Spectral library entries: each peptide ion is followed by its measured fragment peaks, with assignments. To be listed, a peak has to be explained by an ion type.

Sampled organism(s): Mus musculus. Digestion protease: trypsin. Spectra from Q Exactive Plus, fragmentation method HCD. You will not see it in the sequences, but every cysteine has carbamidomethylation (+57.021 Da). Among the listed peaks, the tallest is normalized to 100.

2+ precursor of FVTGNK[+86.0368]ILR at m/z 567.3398
120.081(62) = immonium F
131.082(1) = int TG-CO
158.093(1) = y1-NH3
159.077(2) = int TG
175.120(11) = y1
201.124(1) = int VT
219.150(59) = a2
247.145(12) = b2
271.178(1) = y2-NH3
273.122(1) = int TGN
288.204(7) = y2
329.183(2) = int NK[+86.0368]
386.202(3) = int GNK[+86.0368]
401.289(6) = y3
444.272(2) = y7²⁺
484.800(2) = y8-H2O²⁺
487.253(6) = int TGNK[+86.0368]
615.421(5) = y4
712.442(1) = y5-NH3
729.465(7) = y5
786.487(25) = y6
869.518(3) = y7-H2O
887.535(100) = y7
968.597(2) = y8-H2O
986.602(8) = y8
Est. probability: 90%

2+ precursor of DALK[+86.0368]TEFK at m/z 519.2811
120.081(9) = immonium F
129.103(21) = y1-H2O
130.087(13) = y1-NH3
147.113(29) = y1
159.077(100) = a2
187.072(48) = b2
203.104(3) = int TE-CO
231.098(15) = int TE
272.162(3) = a3
276.171(7) = y2-H2O
288.194(3) = int K[+86.0368]T-CO
294.182(61) = y2
298.176(8) = int K[+86.0368]T-H2O
300.156(4) = b3
300.227(4) = int LK[+86.0368]-CO
316.188(12) = int K[+86.0368]T
328.224(14) = int LK[+86.0368]
360.701(2) = y5-H2O²⁺
369.702(4) = y5²⁺
378.169(5) = int TEF
405.215(19) = y3-H2O
411.262(4) = int LK[+86.0368]T-H2O
417.243(5) = y6-H2O²⁺
423.226(14) = y3
426.247(9) = y6²⁺
427.218(12) = int K[+86.0368]TE-H2O
429.272(7) = int LK[+86.0368]T
445.230(15) = int K[+86.0368]TE
506.264(5) = y4-H2O
524.273(69) = y4
558.315(4) = int LK[+86.0368]TE
592.299(5) = int K[+86.0368]TEF
720.396(19) = y5-H2O
738.406(85) = y5
833.482(7) = y6-H2O
851.491(42) = y6
Est. probability: 90%

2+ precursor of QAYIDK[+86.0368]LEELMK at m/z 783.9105
101.071(16) = a1
104.053(11) = immonium M
129.102(21) = y1-H2O
130.086(20) = y1-NH3
136.076(100) = immonium Y
147.113(40) = y1
172.108(50) = a2
182.093(41) = b2-H2O
183.076(9) = b2-NH3
200.104(41) = b2
243.135(14) = int LE
259.093(12) = int EE
278.154(37) = y2
328.223(8) = int K[+86.0368]L
330.165(23) = int DK[+86.0368]
345.157(17) = b3-H2O
346.139(21) = b3-NH3
363.167(46) = b3
372.176(29) = int LEE
391.236(20) = y3
392.183(9) = int YID
443.251(28) = int IDK[+86.0368]
457.265(12) = int K[+86.0368]LE
485.261(8) = int LEEL
520.284(25) = y4
572.294(12) = int DK[+86.0368]LE
573.274(16) = b5-H2O
631.314(9) = y5-H2O
649.327(25) = y5
762.409(33) = y6
774.907(11) = precursor-H2O²⁺
787.400(14) = b6-H2O
788.392(12) = b6-NH3
900.494(9) = b7-H2O
976.543(25) = y7
1029.514(9) = b8-H2O
1073.561(8) = y8-H2O
1074.559(9) = y8-NH3
1091.575(46) = y8
1158.562(24) = b9-H2O
1204.649(15) = y9
1367.723(10) = y10
Est. probability: 90%